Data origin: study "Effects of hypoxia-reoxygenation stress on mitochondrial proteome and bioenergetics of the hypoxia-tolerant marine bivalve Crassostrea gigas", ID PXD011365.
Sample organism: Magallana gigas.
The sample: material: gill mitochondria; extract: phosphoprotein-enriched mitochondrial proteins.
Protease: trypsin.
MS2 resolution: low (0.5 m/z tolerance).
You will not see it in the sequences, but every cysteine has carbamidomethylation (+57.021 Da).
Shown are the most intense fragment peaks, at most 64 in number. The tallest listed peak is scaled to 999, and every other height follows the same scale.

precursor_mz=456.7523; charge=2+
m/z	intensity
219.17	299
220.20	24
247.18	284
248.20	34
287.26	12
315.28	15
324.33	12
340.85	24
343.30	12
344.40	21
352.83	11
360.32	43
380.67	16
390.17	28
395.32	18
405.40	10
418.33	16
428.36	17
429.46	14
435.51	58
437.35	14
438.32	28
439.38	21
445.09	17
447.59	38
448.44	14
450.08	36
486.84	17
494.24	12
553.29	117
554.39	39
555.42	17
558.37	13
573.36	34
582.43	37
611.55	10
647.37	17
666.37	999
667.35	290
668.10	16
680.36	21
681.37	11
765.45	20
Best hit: FVLYWGK - 99%
Mods: none
Monoisotopic mass: 911.4905 Da
Backbone bonds with an ion: 4 of 6
Observed mass: 911.490 Da
Order taken from the database: W5-K7
Fragment assignments:
390.17  y3
553.29  y4
666.37  y5
765.45  y6
247.18  b2
360.32  b3
219.17  a2
554.39  y4 13C
667.35  y5 13C